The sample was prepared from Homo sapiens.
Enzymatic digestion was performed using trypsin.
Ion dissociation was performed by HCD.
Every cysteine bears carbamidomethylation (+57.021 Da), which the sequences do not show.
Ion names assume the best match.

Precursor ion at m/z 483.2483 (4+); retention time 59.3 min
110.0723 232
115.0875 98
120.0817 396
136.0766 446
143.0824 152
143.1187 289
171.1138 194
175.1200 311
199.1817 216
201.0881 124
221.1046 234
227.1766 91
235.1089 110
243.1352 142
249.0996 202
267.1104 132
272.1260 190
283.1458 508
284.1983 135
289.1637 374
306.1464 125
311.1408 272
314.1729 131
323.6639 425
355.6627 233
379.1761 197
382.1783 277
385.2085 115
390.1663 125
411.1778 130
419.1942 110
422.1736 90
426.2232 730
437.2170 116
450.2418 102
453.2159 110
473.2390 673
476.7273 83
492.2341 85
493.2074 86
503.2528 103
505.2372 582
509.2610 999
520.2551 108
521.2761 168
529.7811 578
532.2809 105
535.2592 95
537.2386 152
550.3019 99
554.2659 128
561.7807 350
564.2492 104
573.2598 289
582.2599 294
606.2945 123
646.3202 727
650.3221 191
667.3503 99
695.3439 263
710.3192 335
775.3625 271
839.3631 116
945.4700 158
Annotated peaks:
175.1200	y1
289.1637	y2
426.2232	y3
573.2598	y4
710.3192	y5
355.6627	y5^2
839.3631	y6
476.7273	y7^2
505.2372	y8^2
561.7807	y9^2
450.2418	y11^3
311.1408	b2
382.1783	b3
453.2159	b4
582.2599	b5
695.3439	b6
509.2610	y4-64
646.3202	y5-64
323.6639	y5-64^2
775.3625	y6-64
411.1778	y6-18^2
945.4700	y8-64
473.2390	y8-64^2
529.7811	y9-64^2
564.2492	b5-18
283.1458	a2
554.2659	a5
667.3503	a6
115.0875	internal AA-28
143.0824	internal AA
143.1187	internal LG-28
171.1138	internal LG
199.1817	internal II-28
201.0881	internal AE
227.1766	internal II
235.1089	internal YA
243.1352	internal EI
249.0996	internal EH-18
267.1104	internal EH
272.1260	internal AAE
284.1983	internal ILG
306.1464	internal YAA
314.1729	internal AEI
385.2085	internal AAEI
437.2170	internal GLEH
110.0723	Imm-H
120.0817	Imm-F
136.0766	Imm-Y
Suggested sequence: FYAAEIILGLEHM(+15.99)HNR - 0.99
Monoisotopic mass: 1928.9567 Da
Error: +3.8 ppm
Intensity explained: 86%
Backbone bonds with an ion: 14 of 15
From protein: Beta-adrenergic receptor kinase 1 (GRK2, P25098)
Species: Homo sapiens
Neutral mass: 1928.964 Da